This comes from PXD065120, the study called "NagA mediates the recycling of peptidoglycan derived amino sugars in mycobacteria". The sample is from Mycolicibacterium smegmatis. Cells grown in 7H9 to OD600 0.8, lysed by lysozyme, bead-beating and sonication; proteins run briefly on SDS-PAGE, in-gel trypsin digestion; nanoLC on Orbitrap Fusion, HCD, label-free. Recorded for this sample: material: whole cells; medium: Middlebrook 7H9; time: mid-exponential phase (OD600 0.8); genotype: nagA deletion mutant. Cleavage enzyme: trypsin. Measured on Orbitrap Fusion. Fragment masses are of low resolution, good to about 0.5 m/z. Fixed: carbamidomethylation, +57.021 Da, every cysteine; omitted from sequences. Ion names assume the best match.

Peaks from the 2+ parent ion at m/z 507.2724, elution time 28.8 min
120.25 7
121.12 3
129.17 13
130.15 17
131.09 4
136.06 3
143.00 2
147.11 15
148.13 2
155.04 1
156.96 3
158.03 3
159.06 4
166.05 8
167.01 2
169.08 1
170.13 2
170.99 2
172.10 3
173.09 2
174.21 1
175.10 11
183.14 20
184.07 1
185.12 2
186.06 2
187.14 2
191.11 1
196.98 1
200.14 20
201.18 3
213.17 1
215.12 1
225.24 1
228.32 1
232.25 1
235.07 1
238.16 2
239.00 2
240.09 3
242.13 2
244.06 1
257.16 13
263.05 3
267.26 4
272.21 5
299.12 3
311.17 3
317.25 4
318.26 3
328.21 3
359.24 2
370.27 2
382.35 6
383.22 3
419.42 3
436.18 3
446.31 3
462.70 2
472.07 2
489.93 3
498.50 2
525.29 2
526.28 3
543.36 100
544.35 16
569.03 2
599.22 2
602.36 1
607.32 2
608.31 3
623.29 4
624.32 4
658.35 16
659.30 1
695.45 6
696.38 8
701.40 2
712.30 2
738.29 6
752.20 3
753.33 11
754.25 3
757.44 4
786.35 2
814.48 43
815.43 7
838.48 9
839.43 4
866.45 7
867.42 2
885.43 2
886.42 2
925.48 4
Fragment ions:
mz,ion
172.10,a2
175.10,y1
183.14,b2-NH3
200.14,b2
240.09,b3-NH3
257.16,b3
328.21,a4
359.24,y3
446.31,y4
525.29,y5-H2O
526.28,y5-NH3
543.36,y5
544.35,y5 13C
658.35,y6
659.30,y6 13C
757.44,y7
814.48,y8
815.43,y8 13C
925.48,y9-NH3
Suggested sequence: AQGVDPSAIR
Assignment confidence: firm
Could also be: none
Precursor mass error: +0.1 ppm | Backbone bonds with an ion: 7 of 9 | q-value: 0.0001